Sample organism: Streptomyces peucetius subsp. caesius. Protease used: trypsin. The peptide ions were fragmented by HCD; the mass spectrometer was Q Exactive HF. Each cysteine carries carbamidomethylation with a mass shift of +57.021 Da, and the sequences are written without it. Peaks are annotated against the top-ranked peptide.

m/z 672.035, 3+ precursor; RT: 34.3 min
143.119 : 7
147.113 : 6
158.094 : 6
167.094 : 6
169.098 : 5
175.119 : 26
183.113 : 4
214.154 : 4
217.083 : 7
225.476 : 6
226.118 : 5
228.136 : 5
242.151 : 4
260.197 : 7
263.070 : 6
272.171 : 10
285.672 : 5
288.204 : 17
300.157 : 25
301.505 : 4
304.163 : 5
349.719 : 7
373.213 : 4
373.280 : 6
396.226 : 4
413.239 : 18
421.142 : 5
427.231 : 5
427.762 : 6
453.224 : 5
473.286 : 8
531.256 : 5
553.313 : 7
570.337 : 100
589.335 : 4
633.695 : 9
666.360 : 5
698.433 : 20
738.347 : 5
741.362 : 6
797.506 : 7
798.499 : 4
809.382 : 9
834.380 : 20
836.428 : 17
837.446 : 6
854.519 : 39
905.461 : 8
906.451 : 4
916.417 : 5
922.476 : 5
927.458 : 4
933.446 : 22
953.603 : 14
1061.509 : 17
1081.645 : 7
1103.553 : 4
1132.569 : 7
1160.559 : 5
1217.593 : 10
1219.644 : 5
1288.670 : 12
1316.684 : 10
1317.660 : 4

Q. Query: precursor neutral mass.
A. Result 2013.083 Da; calc: (m/z − 1.00728) × 3.

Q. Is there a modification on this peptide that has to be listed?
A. No, nothing to report.

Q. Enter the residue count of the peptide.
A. Residues: 19.

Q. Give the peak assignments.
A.
y1 +R 175.119
y2 +I 288.204
y5 +AGG 473.286
y6 +P 570.337
y6^2+ 285.672
y7 +K 698.433
y7^2+ 349.719
y8 +V 797.506
y9 +G 854.519
y9^2+ 427.762
y10 +V 953.603
y11 +Q 1081.645
y18^3+ 633.695
b7 834.380
b8 +V 933.446
b9 +Q 1061.509
b9^2+ 531.256
b10 +V 1160.559
b11 +G 1217.593
b12 +V 1316.684
y1-NH3 158.094
y6-NH3 553.313
b8-NH3 916.417
a12 1288.670
precursor-NH3^3+ 666.360
int. PA 169.098
int. PAG 226.118
int. VQ 228.136
int. PAGGI 396.226

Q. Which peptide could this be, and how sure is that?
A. DFREQTGVQVGVKPAGGIR [high]